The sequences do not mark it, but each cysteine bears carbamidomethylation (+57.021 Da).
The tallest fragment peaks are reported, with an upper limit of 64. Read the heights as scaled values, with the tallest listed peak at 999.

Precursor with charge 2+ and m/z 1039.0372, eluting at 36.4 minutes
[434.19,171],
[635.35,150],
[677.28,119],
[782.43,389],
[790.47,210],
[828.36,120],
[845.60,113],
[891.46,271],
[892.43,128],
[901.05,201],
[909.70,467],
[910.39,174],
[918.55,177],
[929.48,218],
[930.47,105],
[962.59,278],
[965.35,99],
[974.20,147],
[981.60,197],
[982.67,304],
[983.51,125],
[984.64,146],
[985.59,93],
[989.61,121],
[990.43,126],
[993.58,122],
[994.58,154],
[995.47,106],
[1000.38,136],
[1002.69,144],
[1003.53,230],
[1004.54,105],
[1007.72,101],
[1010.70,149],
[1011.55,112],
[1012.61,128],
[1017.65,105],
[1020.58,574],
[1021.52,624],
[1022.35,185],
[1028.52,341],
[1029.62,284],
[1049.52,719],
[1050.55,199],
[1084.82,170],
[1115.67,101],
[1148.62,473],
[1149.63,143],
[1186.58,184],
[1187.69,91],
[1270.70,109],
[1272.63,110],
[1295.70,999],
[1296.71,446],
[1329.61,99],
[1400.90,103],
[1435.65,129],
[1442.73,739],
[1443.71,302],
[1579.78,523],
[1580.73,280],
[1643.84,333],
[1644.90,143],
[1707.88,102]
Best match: LKQQHFFVSATIQDCVR
Conf.: 0.99
Modified residues: only the fixed ones | Formula: C92H145N27O26S | Monoisotopic mass: 2076.0575 Da | Precursor mass error: +1.1 ppm
Annotation:
* 434.19 = y3
* 677.28 = y5
* 790.47 = y6
* 891.46 = y7
* 962.59 = y8
* 1049.52 = y9
* 1148.62 = y10
* 1295.70 = y11
* 1442.73 = y12
* 1579.78 = y13
* 1707.88 = y14
* 918.55 = y15^2
* 982.67 = y16^2
* 635.35 = b5
* 782.43 = b6
* 929.48 = b7
* 1028.52 = b8
* 1115.67 = b9
* 1186.58 = b10
* 1400.90 = b12
* 1643.84 = b14
* 845.60 = y14-H2O^2
* 1270.70 = b11-NH3
* 892.43 = y7 M+1
* 930.47 = b7 M+1
* 1029.62 = b8 M+1
* 1050.55 = y9 M+1
* 1149.63 = y10 M+1
* 1187.69 = b10 M+1
* 1296.71 = y11 M+1
* 1443.71 = y12 M+1
* 1580.73 = y13 M+1
* 1644.90 = b14 M+1

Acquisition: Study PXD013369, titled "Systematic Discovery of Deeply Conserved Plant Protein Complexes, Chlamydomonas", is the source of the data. Species of origin: Chlamydomonas reinhardtii. Recorded for this sample: run type: fraction series; material: whole cells; fraction: 50. Peptides were produced with trypsin as the protease. Ion dissociation was performed by CID. Expect fragment mass errors of up to 0.5 m/z.